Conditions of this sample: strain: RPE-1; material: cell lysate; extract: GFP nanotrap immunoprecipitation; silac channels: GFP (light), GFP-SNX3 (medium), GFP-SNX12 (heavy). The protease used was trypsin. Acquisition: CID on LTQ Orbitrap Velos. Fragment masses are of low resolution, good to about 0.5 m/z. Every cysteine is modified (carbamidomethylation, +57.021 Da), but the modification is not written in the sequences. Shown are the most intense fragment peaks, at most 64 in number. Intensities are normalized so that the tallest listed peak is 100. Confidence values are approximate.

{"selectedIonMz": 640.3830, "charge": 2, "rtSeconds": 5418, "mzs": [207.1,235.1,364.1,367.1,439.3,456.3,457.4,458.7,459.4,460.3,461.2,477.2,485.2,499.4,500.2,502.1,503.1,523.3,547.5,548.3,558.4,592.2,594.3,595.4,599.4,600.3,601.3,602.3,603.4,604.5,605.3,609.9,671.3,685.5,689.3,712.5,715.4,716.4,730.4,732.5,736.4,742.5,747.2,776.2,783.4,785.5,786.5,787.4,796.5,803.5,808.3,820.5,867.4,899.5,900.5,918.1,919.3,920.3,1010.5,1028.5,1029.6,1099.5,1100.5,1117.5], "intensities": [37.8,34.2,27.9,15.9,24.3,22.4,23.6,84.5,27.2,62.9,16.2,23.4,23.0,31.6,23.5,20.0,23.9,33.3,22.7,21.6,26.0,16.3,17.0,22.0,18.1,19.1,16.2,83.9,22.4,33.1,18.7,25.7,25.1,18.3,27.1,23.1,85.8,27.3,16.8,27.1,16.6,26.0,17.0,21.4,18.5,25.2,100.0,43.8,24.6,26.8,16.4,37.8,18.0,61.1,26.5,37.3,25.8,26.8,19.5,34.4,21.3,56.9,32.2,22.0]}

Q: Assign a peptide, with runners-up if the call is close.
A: {"AYELALYLR[Label:13C(6)]R[Label:13C(6)]": 0.99}

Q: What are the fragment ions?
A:
y3: 456.3
y5: 732.5
y6: 803.5
y7++: 458.7
y8++: 523.3
b2: 235.1
b3: 364.1
b4: 477.2
b9: 1099.5
y3-NH3: 439.3
y4-NH3: 602.3
a2: 207.1
y4-NH3 iso1: 603.4
b9 iso1: 1100.5

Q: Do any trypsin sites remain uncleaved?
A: Zero.